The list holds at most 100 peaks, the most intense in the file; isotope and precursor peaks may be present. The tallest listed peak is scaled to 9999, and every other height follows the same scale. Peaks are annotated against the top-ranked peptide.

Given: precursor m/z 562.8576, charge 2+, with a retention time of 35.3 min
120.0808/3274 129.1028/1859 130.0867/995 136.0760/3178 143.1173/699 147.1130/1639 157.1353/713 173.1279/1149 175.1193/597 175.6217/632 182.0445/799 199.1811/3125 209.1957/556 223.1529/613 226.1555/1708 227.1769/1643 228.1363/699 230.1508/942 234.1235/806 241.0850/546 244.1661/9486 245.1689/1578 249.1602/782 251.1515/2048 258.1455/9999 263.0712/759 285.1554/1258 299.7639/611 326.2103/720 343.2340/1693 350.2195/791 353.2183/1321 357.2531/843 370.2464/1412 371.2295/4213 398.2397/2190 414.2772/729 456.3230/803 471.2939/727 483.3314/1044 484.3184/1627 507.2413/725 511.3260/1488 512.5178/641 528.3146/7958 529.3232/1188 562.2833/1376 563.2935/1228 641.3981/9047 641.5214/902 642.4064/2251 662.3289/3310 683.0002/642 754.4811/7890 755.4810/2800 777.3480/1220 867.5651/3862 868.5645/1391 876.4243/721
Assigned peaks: 258.1455 -> b3, 244.1661 -> y2, 641.3981 -> y7, 528.3146 -> y6, 754.4811 -> y8, 371.2295 -> b4, 867.5651 -> y9, 199.1811 -> II-28 internal, 755.4810 -> y8 iso1, 642.4064 -> y7 iso1, 129.1028 -> y1-18, 226.1555 -> y2-18, 343.2340 -> a4, 227.1769 -> II internal, 147.1130 -> y1, 484.3184 -> b5, 245.1689 -> y2 iso1, 868.5645 -> y9 iso1, 353.2183 -> b4-18, 285.1554 -> LGGG internal, 130.0867 -> y1-17, 230.1508 -> a3, 357.2531 -> y3, 471.2939 -> y5, 228.1363 -> LGG internal
Best candidate: SGIIILGGGLPK - 99%
PTMs: none | Theoretical neutral mass: 1123.6965 Da | Precursor error: +3.7 ppm | Explained intensity: 67% | Cleavages seen: 8 of 11 | Observed mass: 1123.701 Da | Order not fixed by the main ion series: S1-I3

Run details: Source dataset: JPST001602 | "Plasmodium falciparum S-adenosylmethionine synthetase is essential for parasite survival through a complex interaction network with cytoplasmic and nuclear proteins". Sample conditions: organism: Plasmodium falciparum; strain: NF54; extract: streptavidin pull-down of biotinylated proteins; method: nanoLC-MS/MS Orbitrap Exploris 480 DDA positive mode. The enzyme used for digestion was trypsin. These are HCD spectra.